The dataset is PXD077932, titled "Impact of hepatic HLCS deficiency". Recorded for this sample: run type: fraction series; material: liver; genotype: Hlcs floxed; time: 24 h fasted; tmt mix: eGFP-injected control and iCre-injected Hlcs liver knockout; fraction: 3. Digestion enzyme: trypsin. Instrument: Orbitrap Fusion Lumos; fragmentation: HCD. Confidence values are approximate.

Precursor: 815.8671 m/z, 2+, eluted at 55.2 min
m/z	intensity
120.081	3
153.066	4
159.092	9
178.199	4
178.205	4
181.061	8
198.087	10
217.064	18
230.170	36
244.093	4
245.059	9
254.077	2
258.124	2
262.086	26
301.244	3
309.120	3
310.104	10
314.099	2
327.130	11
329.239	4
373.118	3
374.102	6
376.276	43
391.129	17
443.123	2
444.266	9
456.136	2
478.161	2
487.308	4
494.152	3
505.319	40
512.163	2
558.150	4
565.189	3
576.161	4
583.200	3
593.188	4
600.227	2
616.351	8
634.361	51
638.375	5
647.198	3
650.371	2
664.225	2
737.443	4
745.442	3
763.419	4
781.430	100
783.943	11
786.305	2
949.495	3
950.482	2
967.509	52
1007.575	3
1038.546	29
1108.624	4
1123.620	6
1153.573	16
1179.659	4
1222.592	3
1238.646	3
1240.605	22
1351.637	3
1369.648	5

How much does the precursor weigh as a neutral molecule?
The calculation (m/z − 1.00728) × 2 returns 1629.720 Da.

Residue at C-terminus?
K, lysine.

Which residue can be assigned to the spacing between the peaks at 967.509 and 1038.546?
Between the peaks lies a gap of 71.037, matching alanine (A), for which the residue mass is 71.037.

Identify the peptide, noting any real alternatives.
{"M[+15.9949]NESDAWFEEK[+229.1629]": 0.99}

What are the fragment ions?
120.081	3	imm(F)
153.066	4	unknown
159.092	9	imm(W)
178.199	4	unknown
178.205	4	unknown
181.061	8	unknown
198.087	10	b2-CH4SO
217.064	18	unknown
230.170	36	whole tag
244.093	4	internal-NE
245.059	9	b2-NH3
254.077	2	unknown
258.124	2	internal-AW
262.086	26	b2
301.244	3	unknown
309.120	3	unknown
310.104	10	unknown
314.099	2	unknown
327.130	11	b3-CH4SO
329.239	4	unknown
373.118	3	b3-H2O
374.102	6	b3-NH3
376.276	43	y1
391.129	17	b3
443.123	2	unknown
444.266	9	unknown
456.136	2	unknown
478.161	2	b4
487.308	4	y2-H2O
494.152	3	unknown
505.319	40	y2
512.163	2	unknown
558.150	4	unknown
565.189	3	a5
576.161	4	b5-NH3
583.200	3	unknown
593.188	4	b5
600.227	2	b6-CH4SO
616.351	8	y3-H2O
634.361	51	y3
638.375	5	unknown
647.198	3	b6-NH3
650.371	2	unknown
664.225	2	b6
737.443	4	unknown
745.442	3	unknown
763.419	4	y4-H2O
781.430	100	y4
783.943	11	unknown
786.305	2	b7-CH4SO
949.495	3	y5-H2O
950.482	2	y5-NH3
967.509	52	y5
1007.575	3	unknown
1038.546	29	y6
1108.624	4	unknown
1123.620	6	unknown
1153.573	16	y7
1179.659	4	unknown
1222.592	3	y8-H2O
1238.646	3	unknown
1240.605	22	y8
1351.637	3	y9-H2O
1369.648	5	y9

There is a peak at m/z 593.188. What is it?
m/z 593.188 is b5: the first 5 residues (MNESD), charge 1+.

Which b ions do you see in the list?
b2, b3, b4, b5 and b6.

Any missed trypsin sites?
No missed sites.